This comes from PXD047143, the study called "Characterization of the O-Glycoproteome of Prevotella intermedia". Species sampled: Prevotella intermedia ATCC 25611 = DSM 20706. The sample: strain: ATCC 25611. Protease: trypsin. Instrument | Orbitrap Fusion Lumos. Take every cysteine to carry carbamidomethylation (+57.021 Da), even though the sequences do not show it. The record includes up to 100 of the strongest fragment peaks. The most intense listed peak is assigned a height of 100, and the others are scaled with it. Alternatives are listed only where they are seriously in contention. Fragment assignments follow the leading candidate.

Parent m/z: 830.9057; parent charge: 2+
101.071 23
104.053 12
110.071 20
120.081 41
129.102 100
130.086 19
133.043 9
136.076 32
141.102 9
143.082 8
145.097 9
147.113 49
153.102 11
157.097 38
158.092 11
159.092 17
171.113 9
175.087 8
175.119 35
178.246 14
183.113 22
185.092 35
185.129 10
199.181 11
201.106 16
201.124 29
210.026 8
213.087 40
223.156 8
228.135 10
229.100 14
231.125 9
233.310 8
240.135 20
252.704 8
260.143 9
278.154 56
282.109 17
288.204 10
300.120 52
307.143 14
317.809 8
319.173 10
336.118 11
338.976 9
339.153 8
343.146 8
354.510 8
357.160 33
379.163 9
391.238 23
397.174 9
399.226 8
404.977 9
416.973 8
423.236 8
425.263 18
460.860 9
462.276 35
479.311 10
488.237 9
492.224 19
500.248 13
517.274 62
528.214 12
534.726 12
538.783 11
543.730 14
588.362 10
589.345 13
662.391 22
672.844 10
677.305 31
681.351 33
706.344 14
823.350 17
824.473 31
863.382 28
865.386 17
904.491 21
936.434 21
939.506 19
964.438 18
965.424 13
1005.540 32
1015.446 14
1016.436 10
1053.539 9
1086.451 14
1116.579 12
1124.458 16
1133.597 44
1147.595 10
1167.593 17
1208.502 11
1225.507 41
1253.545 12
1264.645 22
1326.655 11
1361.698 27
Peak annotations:
| m/z | ion |
|---|---|
| 147.113 | y1 |
| 278.154 | y2 |
| 391.238 | y3 |
| 462.276 | y4 |
| 662.391 | y6 |
| 904.491 | y8 |
| 1005.540 | y9 |
| 1133.597 | y10 |
| 1264.645 | y11 |
| 1361.698 | y12 |
| 681.351 | y12++ |
| 185.092 | b2 |
| 300.120 | b3 |
| 397.174 | b4 |
| 528.214 | b5 |
| 1086.451 | b10 |
| 129.102 | y1-H2O |
| 130.086 | y1-NH3 |
| 260.143 | y2-H2O |
| 1116.579 | y10-NH3 |
| 672.844 | y12-NH3++ |
| 282.109 | b3-H2O |
| 379.163 | b4-H2O |
| 1253.545 | b12-NH3 |
| 157.097 | a2 |
| 357.160 | internal PMQ |
| 101.071 | imm. Q |
| 104.053 | imm. M |
Leading candidate: SPDPMQTNQSIAIMK, high
Mods: none; Precursor mass error: +0.5 ppm; Explained intensity: 41%; Cleavage: one end was not made by the enzyme; Residues the ladder does not order: S1-P2, N8-Q9